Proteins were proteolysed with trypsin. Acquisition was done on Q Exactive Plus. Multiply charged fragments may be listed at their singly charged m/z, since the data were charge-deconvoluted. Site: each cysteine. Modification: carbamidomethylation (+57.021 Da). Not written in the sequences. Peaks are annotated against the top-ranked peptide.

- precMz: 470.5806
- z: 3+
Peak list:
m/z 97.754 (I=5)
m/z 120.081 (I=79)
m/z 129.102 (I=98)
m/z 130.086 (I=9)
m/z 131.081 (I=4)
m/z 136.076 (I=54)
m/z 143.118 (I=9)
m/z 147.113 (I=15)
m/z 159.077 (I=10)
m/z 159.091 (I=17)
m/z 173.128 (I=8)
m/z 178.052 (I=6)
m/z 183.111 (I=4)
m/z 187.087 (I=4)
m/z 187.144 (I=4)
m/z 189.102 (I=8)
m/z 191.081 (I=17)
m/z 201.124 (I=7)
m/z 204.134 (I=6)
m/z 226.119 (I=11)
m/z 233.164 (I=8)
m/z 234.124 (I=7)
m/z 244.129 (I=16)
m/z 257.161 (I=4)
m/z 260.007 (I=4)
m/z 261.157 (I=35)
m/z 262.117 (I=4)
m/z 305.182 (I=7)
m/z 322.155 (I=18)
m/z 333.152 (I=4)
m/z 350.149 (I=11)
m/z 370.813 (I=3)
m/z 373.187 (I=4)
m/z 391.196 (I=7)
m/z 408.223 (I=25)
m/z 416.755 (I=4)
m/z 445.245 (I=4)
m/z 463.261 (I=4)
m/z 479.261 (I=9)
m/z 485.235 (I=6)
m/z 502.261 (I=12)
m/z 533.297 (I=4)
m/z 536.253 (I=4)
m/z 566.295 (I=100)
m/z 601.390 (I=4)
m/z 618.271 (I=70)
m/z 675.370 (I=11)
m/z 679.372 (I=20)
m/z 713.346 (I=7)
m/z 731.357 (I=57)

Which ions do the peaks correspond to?
147.113 y1 +K | 261.157 y2 +N | 131.081 y2^2 | 408.223 y3 +F | 479.261 y4 +A | 566.295 y5 +S | 679.372 y6 +I | 618.271 b6 | 731.357 b7 +L | 129.102 y1-H2O | 130.086 y1-NH3 | 244.129 y2-NH3 | 391.196 y3-NH3 | 445.245 y8-H2O^2 | 183.111 b2-NH3 | 485.235 b5-H2O | 713.346 b7-H2O | 159.077 int(AS) | 173.128 int(IS-CO) | 201.124 int(IS) | 234.124 int(FN-CO) | 262.117 int(FN) | 120.081 immonium F

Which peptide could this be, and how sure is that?
- KASDTDLISAFNK | almost certain, 99%

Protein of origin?
Uncharacterized protein (Fjoh_1486, A5FJV6), residues 420 to 432.